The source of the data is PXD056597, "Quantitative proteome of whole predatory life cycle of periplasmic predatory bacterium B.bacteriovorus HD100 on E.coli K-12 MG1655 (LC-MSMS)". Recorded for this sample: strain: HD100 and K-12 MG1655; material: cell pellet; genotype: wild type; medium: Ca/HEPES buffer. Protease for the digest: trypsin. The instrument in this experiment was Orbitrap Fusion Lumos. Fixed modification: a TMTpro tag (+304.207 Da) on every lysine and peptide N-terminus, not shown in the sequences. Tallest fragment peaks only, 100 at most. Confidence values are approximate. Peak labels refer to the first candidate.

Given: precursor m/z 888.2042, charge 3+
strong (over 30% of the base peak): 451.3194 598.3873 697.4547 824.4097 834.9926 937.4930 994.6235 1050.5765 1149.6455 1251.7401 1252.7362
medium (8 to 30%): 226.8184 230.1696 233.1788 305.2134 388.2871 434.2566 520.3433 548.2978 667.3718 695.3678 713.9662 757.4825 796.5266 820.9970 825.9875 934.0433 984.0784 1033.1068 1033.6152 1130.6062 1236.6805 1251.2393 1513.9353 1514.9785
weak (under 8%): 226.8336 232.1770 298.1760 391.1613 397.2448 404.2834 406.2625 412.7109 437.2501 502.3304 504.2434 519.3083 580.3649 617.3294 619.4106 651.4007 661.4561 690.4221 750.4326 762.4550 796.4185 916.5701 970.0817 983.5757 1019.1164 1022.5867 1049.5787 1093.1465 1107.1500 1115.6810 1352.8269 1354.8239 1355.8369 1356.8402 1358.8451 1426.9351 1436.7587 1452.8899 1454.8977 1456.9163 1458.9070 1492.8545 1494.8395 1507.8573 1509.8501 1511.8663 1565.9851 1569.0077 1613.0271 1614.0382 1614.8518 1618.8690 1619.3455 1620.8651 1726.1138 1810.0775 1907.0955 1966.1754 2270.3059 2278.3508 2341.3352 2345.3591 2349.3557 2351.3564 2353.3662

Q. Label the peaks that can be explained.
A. 451.3194: y1, 598.3873: y2, 697.4547: y3, 796.5266: y4, 994.6235: y6, 1426.9351: y7, 713.9662: y7^2, 757.4825: y8^2, 1613.0271: y9, 1726.1138: y10, 434.2566: b1, 548.2978: b2, 695.3678: b3, 824.4097: b4, 937.4930: b5, 1050.5765: b6, 1149.6455: b7, 1236.6805: b8, 834.9926: b9^2, 934.0433: b11^2, 983.5757: b12^2, 1033.1068: b13^2, 825.9875: b9-18^2, 406.2625: a1, 667.3718: a3, 796.4185: a4, 1022.5867: a6, 298.1760: int(PTV), 391.1613: int(NFE), 397.2448: int(PTVV), 502.3304: int(SK-18), 504.2434: int(NFEL), 520.3433: int(SK), 619.4106: int(VSK), 305.2134: whole tag, 984.0784: b12^2 iso1, 1033.6152: b13^2 iso1, 1614.0382: y9 iso1

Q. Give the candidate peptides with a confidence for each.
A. ENFELLVSKPTVVFK (prob. 99%)